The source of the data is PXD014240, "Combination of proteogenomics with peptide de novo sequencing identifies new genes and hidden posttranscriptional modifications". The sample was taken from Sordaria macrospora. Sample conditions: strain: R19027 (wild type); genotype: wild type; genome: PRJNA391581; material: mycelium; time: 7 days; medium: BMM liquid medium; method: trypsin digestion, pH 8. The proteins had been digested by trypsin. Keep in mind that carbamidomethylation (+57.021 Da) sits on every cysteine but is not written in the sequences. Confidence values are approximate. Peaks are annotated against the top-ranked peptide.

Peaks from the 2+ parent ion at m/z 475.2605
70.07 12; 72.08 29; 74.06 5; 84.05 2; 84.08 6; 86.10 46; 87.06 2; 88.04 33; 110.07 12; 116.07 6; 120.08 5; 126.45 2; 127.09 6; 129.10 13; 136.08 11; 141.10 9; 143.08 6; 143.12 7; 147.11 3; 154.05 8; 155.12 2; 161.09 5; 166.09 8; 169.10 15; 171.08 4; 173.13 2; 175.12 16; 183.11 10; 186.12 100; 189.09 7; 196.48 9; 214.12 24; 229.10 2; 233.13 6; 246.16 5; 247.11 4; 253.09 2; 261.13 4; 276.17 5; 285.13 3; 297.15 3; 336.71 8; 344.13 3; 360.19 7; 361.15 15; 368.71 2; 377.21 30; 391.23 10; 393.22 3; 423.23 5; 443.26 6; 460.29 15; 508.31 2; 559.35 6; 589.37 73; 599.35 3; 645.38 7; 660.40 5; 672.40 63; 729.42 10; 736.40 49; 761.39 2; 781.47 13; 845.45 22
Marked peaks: 175.12 y1 +R; 276.17 y2 +T; 377.21 y3 +T; 589.37 y5 +LV; 736.40 y6 +M(ox); 368.71 y6²⁺; 214.12 b2 +NV; 361.15 b3 +M(ox); 360.19 y3-NH3; 672.40 y6-CH4SO; 336.71 y6-CH4SO²⁺; 297.15 b3-CH4SO; 344.13 b3-NH3; 87.06 a1; 186.12 a2; 443.26 prec-CH4SO²⁺; 233.13 internal-M(ox)L-CO; 247.11 internal-VM(ox); 261.13 internal-M(ox)L; 72.08 imm. V; 74.06 imm. T; 86.10 imm. L/I
Top hit: NVM(ox)LVTTR
Confidence: confident, 99%
Modified residues: oxidation on M3
Calculated monoisotopic mass: 948.5063 Da
Precursor error: +0.2 ppm
From protein: G domain-containing protein (SMACR_05289, A0A8S8ZJY5)
Protein positions: 83-90
Organism: Sordaria macrospora
Order not fixed by the main ion series: N1-V2, L4-V5